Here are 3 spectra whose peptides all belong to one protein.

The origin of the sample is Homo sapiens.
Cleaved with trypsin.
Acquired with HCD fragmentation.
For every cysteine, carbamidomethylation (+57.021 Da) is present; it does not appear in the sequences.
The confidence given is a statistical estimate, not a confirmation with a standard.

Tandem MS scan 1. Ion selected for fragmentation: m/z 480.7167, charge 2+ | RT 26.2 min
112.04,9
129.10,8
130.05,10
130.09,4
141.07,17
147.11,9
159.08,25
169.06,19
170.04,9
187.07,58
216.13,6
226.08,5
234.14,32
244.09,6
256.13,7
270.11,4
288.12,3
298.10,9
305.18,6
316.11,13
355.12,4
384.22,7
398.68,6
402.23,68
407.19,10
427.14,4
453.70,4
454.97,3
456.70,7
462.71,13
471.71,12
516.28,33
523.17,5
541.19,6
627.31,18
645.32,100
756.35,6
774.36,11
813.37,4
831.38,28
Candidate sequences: {"[Acetyl]-SGEENPASK": 0.99}
Peak labels: 129.10 (y(1)-H2O) | 130.05 (b(1)) | 130.09 (y(1)-NH3) | 147.11 (y(1)) | 159.08 (a(2)) | 169.06 (b(2)-H2O) | 187.07 (b(2)) | 216.13 (y(2)-H2O) | 226.08 (int(EN-H2O)) | 234.14 (y(2)) | 244.09 (int(EN)) | 256.13 (int(PAS)) | 288.12 (a(3)) | 298.10 (b(3)-H2O) | 305.18 (y(3)) | 316.11 (b(3)) | 384.22 (y(4)-H2O) | 402.23 (y(4)) | 407.19 (y(8)-H2O++) | 427.14 (b(4)-H2O) | 471.71 (prec-H2O++) | 516.28 (y(5)) | 541.19 (b(5)-H2O) | 627.31 (y(6)-H2O) | 645.32 (y(6)) | 756.35 (y(7)-H2O) | 774.36 (y(7)) | 813.37 (y(8)-H2O) | 831.38 (y(8))

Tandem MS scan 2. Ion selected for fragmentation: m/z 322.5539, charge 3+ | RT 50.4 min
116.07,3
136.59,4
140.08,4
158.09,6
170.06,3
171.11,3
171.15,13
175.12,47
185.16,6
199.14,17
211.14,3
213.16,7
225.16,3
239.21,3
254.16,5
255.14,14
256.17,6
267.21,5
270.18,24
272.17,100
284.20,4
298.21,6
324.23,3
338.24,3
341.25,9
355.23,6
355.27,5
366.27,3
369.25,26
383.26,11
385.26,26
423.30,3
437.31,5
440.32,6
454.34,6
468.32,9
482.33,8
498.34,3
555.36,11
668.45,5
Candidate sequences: {"VVVLGLLPR": 0.99}
Peak labels: 136.59 (y(2)++) | 158.09 (y(1)-NH3) | 171.11 (int(LG)) | 171.15 (a(2)) | 175.12 (y(1)) | 185.16 (int(VL-CO)) | 199.14 (b(2)) | 211.14 (int(LP)) | 213.16 (int(VL)) | 254.16 (y(2)-H2O) | 255.14 (y(2)-NH3) | 270.18 (int(VLG)) | 272.17 (y(2)) | 284.20 (int(LGL)) | 298.21 (b(3)) | 324.23 (int(LLP)) | 369.25 (int(VVLG)) | 383.26 (int(VLGL)) | 385.26 (y(3)) | 440.32 (a(5)) | 468.32 (b(5)) | 498.34 (y(4)) | 555.36 (y(5)) | 668.45 (y(6))

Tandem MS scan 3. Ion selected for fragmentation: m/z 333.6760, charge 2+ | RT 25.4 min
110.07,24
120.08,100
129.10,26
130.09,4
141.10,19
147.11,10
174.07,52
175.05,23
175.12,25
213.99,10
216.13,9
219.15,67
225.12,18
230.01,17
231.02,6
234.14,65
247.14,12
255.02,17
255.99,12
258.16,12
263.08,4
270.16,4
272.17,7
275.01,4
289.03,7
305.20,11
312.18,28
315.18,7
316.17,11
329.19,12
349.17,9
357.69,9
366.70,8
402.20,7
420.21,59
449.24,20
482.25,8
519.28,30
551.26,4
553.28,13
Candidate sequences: {"FVADSK": 0.99}
Peak labels: 120.08 (imm F) | 129.10 (y(1)-H2O) | 130.09 (y(1)-NH3) | 147.11 (y(1)) | 216.13 (y(2)-H2O) | 219.15 (a(2)) | 234.14 (y(2)) | 247.14 (b(2)) | 349.17 (y(3)) | 402.20 (y(4)-H2O) | 420.21 (y(4)) | 519.28 (y(5))

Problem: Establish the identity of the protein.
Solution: Platelet-activating factor acetylhydrolase IB subunit alpha1 (PAFAH1B3, Q15102).

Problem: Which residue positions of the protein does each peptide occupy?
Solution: SGEENPASK (2-10), FVADSK (30-35), VVVLGLLPR (133-141).

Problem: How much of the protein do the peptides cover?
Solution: They cover 24 of 231 residues (10%).